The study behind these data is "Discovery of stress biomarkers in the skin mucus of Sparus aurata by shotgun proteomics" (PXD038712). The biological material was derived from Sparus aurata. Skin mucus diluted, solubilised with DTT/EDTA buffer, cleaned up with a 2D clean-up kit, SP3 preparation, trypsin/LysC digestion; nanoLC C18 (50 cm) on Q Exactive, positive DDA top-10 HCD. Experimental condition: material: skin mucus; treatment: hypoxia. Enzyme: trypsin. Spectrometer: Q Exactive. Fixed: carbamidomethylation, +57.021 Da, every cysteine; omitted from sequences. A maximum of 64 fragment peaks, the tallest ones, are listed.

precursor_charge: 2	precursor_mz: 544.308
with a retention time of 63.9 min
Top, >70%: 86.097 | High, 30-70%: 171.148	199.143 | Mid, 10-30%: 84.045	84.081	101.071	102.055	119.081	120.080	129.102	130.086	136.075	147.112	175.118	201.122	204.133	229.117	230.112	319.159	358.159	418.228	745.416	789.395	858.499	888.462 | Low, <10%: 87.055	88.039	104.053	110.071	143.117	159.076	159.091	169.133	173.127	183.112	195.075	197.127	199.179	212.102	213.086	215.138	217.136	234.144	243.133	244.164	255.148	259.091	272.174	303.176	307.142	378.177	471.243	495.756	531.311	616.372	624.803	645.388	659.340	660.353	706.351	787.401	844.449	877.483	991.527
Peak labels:
- imm. L/I, 86.097
- b2, 230.112
- imm. E-H2O, 84.045
- imm. E, 102.055
- y7, 858.499
- y1, 175.118
- y6, 745.416
- imm. Q, 101.071
- b2-H2O, 212.102
- y2, 303.176
- b2-NH3, 213.086
Likeliest peptide: TQLSILEQR (confidence 80%); none of these (confidence 20%)
Measured neutral mass: 1086.601 Da